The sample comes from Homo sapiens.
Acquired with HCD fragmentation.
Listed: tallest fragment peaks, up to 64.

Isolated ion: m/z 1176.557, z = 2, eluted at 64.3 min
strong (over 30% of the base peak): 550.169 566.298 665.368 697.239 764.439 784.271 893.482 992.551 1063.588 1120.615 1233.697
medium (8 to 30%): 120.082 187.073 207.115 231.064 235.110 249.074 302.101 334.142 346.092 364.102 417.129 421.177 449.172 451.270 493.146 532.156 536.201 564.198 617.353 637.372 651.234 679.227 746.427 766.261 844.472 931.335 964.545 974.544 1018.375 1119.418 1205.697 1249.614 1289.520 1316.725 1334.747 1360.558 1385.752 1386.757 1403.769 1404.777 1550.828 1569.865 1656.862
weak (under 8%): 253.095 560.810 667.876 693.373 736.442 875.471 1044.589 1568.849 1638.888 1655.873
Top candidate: SILHDVVEVAGLTSFSFGEDDD
Reliability: confident
Molecular formula: C103H154N24O39
Species: Homo sapiens
Precursor neutral mass: 2351.099 Da
Order not fixed by the main ion series: S1-H4
Annotated peaks: 992.551: b9 | 893.482: b8 | 1063.588: b10 | 784.271: y7 | 665.368: b6 | 697.239: y6 | 1233.697: b12 | 764.439: b7 | 1120.615: b11 | 566.298: b5 | 550.169: y5 | 417.129: internal GEDD | 532.156: y5-H2O | 364.102: y3 | 1334.747: b13 | 302.101: internal GED | 449.172: internal FGED | 1550.828: b15-H2O | 231.064: y2-H2O | 120.082: imm(F) | 931.335: y8 | 1119.418: y10 | 235.110: internal SF | 187.073: internal GE | 1205.697: a12 | 1316.725: b13-H2O | 1018.375: y9 | 637.372: a6 | 451.270: b4 | 334.142: internal FGE | 766.261: y7-H2O | 249.074: y2 | 207.115: internal SF-CO | 679.227: y6-H2O | 421.177: internal SFGE | 1404.777: b14-H2O isotope | 1289.520: y12 | 1569.865: b15 isotope | 1360.558: y13 | 493.146: y4 | 974.544: b9-H2O | 346.092: y3-H2O | 1403.769: b14-H2O | 617.353: b12 2+ | 746.427: b7-H2O | 736.442: a7 | 1655.873: b16 | 253.095: internal HD | 667.876: b13 2+ | 560.810: b11 2+ | 1568.849: b15 | 875.471: b8-H2O